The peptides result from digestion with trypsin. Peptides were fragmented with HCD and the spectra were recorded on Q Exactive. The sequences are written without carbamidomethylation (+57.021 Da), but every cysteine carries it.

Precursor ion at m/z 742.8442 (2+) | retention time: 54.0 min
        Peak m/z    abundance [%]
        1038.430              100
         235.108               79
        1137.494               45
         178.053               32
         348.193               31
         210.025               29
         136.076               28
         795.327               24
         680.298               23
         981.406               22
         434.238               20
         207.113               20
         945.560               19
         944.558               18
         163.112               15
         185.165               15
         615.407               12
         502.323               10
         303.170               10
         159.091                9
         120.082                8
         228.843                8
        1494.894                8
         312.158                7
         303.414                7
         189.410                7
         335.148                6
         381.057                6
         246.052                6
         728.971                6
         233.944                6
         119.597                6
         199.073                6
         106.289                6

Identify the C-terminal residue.
Arginine, symbol R.

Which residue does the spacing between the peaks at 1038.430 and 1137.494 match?
The interval measures 99.064 and matches valine (V), residue mass 99.068.

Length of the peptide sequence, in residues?
It has 13 residues.

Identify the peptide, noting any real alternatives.
* YALVGWDMDTTGR, 0.99

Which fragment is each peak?
mz,ion
136.076,Imm-Y
159.091,Imm-W
207.113,a2
235.108,b2
348.193,b3
434.238,y4
680.298,y6
795.327,y7
981.406,y8
1038.430,y9
1137.494,y10

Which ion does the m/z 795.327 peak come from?
m/z 795.327 = y7; the last 7 residues (DMDTTGR), charge 1+.

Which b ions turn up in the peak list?
b2 and b3.